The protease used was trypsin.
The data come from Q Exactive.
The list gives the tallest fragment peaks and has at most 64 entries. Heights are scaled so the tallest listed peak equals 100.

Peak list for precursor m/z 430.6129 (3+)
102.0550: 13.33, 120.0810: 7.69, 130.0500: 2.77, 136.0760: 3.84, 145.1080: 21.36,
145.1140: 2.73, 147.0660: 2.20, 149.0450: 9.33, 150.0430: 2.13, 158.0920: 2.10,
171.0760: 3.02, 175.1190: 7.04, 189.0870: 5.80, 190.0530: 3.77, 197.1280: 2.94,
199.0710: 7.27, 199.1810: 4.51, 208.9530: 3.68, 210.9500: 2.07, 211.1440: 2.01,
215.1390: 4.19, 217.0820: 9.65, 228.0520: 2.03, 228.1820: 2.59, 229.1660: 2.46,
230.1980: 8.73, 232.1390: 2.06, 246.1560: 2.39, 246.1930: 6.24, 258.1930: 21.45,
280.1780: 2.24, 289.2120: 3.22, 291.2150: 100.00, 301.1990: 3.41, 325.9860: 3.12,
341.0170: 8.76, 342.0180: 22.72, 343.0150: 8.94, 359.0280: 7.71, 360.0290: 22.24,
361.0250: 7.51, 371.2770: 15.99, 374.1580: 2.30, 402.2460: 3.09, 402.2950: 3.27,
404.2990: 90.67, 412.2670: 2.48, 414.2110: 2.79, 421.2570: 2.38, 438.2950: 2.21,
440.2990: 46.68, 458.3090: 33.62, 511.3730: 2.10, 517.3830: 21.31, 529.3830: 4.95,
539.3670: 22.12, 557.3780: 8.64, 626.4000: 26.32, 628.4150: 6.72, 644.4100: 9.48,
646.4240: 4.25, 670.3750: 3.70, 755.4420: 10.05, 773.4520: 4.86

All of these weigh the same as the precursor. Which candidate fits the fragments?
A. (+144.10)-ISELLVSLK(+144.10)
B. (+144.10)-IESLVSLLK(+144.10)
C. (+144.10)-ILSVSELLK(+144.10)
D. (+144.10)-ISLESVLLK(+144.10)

(+144.10)-ILSVSELLK(+144.10), choice C. How many b and y ions match? 3 for A, 5 for B, 10 for C and 6 for D.

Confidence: very strong, 99%
Explained peaks:
y1	291.2150
y2	404.2990
b3-H2O	440.2990
b3	458.3090
b5-H2O	626.4000
b4-H2O	539.3670
b1	258.1930
whole tag	145.1080
y3	517.3830
b2	371.2770
imm(E)	102.0550
b6-H2O	755.4420
int SE	217.0820
b5	644.4100
a1	230.1980
b4	557.3780
int SE-H2O	199.0710
y4-H2O	628.4150
int SE-CO	189.0870
a4	529.3830
b6	773.4520
y4	646.4240